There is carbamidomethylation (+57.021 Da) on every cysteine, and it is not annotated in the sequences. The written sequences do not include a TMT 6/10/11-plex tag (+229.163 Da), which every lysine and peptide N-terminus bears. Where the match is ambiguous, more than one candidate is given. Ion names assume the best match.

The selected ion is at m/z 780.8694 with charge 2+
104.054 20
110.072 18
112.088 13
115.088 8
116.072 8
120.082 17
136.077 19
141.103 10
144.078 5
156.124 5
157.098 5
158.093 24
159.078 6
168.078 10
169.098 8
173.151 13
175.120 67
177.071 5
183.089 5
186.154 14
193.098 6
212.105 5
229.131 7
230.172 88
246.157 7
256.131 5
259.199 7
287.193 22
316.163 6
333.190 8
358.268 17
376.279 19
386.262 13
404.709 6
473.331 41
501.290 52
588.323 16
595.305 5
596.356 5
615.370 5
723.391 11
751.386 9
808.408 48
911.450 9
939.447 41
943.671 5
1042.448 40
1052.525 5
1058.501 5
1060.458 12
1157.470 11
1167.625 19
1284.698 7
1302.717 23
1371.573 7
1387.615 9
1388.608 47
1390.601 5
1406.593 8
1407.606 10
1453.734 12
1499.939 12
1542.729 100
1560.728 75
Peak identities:
175.120 y(1)
246.157 y(2)
333.190 y(3)
1060.458 y(9)
287.193 b(1)
386.262 b(2)
501.290 b(3)
588.323 b(4)
751.386 b(5)
808.408 b(6)
158.093 y(1)-17
229.131 y(2)-17
316.163 y(3)-17
1042.448 y(9)-18
1157.470 y(10)-18
259.199 a(1)
358.268 a(2)
723.391 a(5)
104.054 imm. M
112.088 imm. R-17
136.077 imm. Y
230.172 cleaved tag
Match: GVDSYGM[+15.9949]LCSAR
Confidence: very strong
Modifications: oxidation on M7; Formula: C61[13C]4H106N17[15N]O22S2; Intensity explained: 45%; Cleavages seen: 9 of 11; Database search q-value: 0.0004; Organism: Cupriavidus necator; Residues whose order the peaks leave open: M7-C9

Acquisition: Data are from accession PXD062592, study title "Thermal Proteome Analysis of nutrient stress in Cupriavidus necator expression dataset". Sample species: Cupriavidus necator H16. Sample details: strain: H16; material: cells. The sample was digested using trypsin. These spectra were measured on Q Exactive. Note that fragments of known charge are reported as if singly charged.